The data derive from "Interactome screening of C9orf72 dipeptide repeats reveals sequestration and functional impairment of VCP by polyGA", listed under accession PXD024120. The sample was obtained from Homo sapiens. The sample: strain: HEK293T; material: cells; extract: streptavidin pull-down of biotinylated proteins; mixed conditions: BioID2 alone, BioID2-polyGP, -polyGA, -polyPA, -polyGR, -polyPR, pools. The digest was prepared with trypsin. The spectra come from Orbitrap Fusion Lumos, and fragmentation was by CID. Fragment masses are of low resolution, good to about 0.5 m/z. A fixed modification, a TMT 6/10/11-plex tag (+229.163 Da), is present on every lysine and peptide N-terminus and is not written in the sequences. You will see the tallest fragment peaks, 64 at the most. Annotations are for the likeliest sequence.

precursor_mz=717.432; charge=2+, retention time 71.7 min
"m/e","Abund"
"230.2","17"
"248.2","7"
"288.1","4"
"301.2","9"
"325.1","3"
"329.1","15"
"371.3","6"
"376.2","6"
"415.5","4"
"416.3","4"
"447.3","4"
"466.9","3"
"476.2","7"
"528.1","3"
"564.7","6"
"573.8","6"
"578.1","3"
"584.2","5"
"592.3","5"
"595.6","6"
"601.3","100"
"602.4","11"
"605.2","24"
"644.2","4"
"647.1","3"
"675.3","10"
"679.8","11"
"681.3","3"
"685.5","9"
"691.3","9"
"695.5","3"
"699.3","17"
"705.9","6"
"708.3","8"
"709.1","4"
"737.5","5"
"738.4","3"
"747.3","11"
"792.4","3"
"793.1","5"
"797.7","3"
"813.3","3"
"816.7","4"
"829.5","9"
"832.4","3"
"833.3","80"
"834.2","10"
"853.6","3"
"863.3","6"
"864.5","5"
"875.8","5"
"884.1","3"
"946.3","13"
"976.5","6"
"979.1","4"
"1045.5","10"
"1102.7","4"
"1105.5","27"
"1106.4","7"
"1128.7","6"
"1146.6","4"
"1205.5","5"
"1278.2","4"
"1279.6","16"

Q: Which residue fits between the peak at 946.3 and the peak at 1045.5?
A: The observed gap, 99.2, agrees with the residue mass of valine (V), 99.1.

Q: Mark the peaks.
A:
288.1: y2 +LR
601.3: y5 +LVT
829.5: y7 +LD
1105.5: y9 +FE
329.1: b1 +V
476.2: b2 +F
605.2: b3 +E
833.3: b5 +LD
946.3: b6 +L
1045.5: b7 +V
1146.6: b8 +T
699.3: y6-17
1128.7: b8-18
301.2: a1
708.3: prec-18(2+)
602.4: y5 M+1
834.2: b5 M+1
1106.4: y9 M+1

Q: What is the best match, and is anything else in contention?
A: VFELDLVTLR [almost certain]

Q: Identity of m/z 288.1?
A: m/z 288.1 represents y2, namely the last 2 residues (LR), charge 1+.

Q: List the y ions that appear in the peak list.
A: y2, y5, y7 and y9.